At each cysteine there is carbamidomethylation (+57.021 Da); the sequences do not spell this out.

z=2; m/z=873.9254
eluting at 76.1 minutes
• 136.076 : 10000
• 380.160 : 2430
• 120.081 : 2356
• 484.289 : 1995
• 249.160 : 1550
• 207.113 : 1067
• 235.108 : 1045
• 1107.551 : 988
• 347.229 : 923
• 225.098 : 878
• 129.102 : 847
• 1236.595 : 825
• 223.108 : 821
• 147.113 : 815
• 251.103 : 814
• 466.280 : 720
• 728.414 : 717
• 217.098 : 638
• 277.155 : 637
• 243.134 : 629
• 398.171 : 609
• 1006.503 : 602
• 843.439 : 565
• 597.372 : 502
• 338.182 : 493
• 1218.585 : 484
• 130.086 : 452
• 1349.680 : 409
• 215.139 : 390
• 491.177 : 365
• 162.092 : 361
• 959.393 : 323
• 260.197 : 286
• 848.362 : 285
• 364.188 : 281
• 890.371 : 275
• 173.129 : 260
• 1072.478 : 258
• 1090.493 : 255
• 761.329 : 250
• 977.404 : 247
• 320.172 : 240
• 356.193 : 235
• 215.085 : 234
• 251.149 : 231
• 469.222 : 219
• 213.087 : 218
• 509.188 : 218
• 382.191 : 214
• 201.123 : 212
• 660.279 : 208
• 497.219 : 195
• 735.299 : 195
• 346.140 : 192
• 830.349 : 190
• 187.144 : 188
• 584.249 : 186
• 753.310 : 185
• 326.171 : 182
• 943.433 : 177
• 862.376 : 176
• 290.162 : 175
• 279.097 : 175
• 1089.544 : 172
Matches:
- FSYLETYDMLHSLK: 99%
Modified residues: none
Monoisotopic mass: 1745.8335 Da
Mass error: +1.6 ppm
Bonds covered: 12 of 13
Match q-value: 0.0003
Species: Treponema denticola
Order not shown by the fragments: F1-S2
Fragment ions:
- 147.113: y1
- 260.197: y2
- 347.229: y3
- 484.289: y4
- 597.372: y5
- 728.414: y6
- 843.439: y7
- 1006.503: y8
- 1107.551: y9
- 1236.595: y10
- 1349.680: y11
- 235.108: b2
- 398.171: b3
- 129.102: y1-H2O
- 130.086: y1-NH3
- 466.280: y4-H2O
- 1089.544: y9-H2O
- 1218.585: y10-H2O
- 217.098: b2-H2O
- 380.160: b3-H2O
- 207.113: a2
- 173.129: internal SL-CO
- 201.123: internal SL
- 215.139: internal LE-CO
- 223.108: internal SY-CO
- 225.098: internal HS
- 243.134: internal LE
- 249.160: internal YL-CO
- 251.103: internal SY
- 251.149: internal LH
- 277.155: internal YL
- 279.097: internal YD
- 320.172: internal LHS-H2O
- 338.182: internal LHS
- 364.188: internal SYL
- 382.191: internal MLH
- 469.222: internal MLHS
- 497.219: internal DMLH
- 509.188: internal ETYD
- 120.081: Imm-F
- 136.076: Imm-Y

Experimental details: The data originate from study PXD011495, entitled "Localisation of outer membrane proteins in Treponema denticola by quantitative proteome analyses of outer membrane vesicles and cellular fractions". The sample under study is from Treponema denticola ATCC 35405. Recorded for this sample: strain: ATCC 35405. The digestion used trypsin. MS instrument: Q Exactive | fragmentation: HCD.